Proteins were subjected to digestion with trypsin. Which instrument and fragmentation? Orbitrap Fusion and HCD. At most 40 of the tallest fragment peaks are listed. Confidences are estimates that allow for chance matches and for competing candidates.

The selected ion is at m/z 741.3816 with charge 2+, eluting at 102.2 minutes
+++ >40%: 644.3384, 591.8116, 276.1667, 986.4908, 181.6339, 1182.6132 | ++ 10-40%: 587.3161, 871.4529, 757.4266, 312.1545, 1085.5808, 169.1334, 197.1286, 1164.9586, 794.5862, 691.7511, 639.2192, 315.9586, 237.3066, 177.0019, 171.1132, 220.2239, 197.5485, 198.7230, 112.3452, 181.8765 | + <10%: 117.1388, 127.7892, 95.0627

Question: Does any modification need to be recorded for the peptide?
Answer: No, none to report.

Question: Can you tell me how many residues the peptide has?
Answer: The peptide is 14 residues long.

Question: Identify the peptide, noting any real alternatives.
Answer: LGEPVDNLGPVDTR
Posterior probability: 0.99

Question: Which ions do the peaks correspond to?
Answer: 644.3384 -> y6, 591.8116 -> y11(2+), 276.1667 -> y2, 986.4908 -> y9, 1182.6132 -> y11, 587.3161 -> y5, 757.4266 -> y7, 312.1545 -> int PVD, 169.1334 -> int PV-CO, 197.1286 -> int PV, 171.1132 -> b2

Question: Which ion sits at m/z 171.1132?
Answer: Identity of m/z 171.1132: b2 - the first 2 residues (LG), charge 1+.